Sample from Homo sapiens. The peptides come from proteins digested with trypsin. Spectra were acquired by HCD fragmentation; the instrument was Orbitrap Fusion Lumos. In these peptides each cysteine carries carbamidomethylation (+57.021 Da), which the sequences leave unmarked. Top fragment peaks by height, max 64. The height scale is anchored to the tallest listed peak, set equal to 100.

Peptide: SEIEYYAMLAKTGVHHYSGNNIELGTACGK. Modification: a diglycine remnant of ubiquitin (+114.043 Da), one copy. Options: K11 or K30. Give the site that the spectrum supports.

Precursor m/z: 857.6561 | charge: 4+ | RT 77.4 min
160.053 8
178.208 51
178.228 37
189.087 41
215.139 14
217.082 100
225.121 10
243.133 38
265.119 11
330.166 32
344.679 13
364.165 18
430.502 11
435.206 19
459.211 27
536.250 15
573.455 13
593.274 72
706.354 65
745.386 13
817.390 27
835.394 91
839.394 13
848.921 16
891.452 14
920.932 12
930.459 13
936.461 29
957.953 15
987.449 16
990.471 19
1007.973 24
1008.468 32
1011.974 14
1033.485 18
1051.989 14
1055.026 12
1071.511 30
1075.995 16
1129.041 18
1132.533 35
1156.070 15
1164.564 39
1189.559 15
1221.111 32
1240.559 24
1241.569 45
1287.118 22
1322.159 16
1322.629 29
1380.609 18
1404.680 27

The site is K11, and the peptide is written SEIEYYAMLAK[GG]TGVHHYSGNNIELGTACGK. Modification at K11 explains y6 at 593.274, y7 at 706.354 and y8 at 835.394; modification at K30 does not.

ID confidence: 0.99
Peak assignments: 189.087 is a2 | 215.139 is internal EI-CO | 217.082 is b2 | 225.121 is internal EI-H2O | 243.133 is internal EI | 330.166 is b3 | 344.679 is y7-H2O(2+) | 364.165 is y3 | 435.206 is y4 | 459.211 is b4 | 536.250 is y5 | 593.274 is y6 | 706.354 is y7 | 817.390 is y8-H2O | 835.394 is y8 | 930.459 is y9-H2O | 990.471 is y26(3+) | 1007.973 is y19(2+) | 1008.468 is y19(2+) iso1 | 1033.485 is y27(3+) | 1129.041 is y20(2+) | 1164.564 is y21(2+) | 1221.111 is y22(2+) | 1240.559 is b21(2+) | 1322.159 is y24(2+)